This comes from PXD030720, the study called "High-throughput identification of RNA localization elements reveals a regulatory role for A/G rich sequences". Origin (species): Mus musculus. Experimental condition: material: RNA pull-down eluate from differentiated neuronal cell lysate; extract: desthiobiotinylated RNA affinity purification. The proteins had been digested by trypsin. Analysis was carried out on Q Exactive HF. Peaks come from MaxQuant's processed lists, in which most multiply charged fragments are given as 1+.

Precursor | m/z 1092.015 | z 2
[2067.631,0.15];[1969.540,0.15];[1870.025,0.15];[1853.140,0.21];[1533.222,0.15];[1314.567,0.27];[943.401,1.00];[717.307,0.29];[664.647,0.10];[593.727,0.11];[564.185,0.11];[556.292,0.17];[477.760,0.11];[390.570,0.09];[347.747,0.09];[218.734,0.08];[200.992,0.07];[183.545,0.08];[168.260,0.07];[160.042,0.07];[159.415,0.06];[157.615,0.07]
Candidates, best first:
#1 EIIADDVLEEIPEPQDDDK: 60%
#2 none of these: 40%
Fragment annotation: y6 (717.307), y8 (943.401), y11 (1314.567)